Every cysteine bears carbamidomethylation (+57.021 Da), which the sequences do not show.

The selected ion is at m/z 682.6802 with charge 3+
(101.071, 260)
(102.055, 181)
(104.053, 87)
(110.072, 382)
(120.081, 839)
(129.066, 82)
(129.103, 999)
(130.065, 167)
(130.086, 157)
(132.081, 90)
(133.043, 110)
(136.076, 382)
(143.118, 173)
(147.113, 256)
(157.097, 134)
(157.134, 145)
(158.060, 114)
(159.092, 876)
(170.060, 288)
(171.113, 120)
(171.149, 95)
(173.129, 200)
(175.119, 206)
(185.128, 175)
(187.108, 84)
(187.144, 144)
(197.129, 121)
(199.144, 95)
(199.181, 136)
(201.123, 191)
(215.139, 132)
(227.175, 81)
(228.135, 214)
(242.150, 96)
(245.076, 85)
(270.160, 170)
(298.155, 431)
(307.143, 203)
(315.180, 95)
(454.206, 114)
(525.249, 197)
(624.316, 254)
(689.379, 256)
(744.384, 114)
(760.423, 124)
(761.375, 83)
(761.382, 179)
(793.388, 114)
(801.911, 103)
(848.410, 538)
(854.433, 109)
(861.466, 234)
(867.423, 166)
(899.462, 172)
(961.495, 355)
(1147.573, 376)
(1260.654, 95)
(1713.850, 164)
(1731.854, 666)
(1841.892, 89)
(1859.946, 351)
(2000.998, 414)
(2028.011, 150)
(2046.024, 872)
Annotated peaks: 147.113 = y1, 307.143 = y2, 454.206 = y3, 525.249 = y4, 624.316 = y5, 761.375 = y6, 848.410 = y7, 961.495 = y8, 1147.573 = y9, 1260.654 = y10, 801.911 = y13++, 1731.854 = y14, 1859.946 = y15, 315.180 = b2, 899.462 = b7, 129.103 = y1-H2O, 130.086 = y1-NH3, 793.388 = y13-NH3++, 1713.850 = y14-H2O, 298.155 = b2-NH3, 2046.024 = p, 143.118 = VA-CO internal, 171.113 = VA internal, 173.129 = LS-CO internal, 201.123 = LS internal, 228.135 = VQ internal, 242.150 = QL internal, 245.076 = ED internal, 101.071 = Imm-Q, 102.055 = Imm-E, 110.072 = Imm-H, 120.081 = Imm-F, 133.043 = Imm-C(cam), 159.092 = Imm-W
Candidate: WKEDVQLWLSHVAFCK
Match confidence: 0.99
Precursor mass error: -0.3 ppm | Explained intensity: 68% | Backbone bonds with an ion: 13 of 15 | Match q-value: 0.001

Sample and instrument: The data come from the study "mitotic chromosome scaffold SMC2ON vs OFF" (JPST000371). The sample was obtained from Gallus gallus. Sample details: material: mitotic chromosome scaffold; silac mix: SMC2 on versus SMC2 off. The protein sample was treated with trypsin for digestion. The measurements were made on LTQ Orbitrap Velos.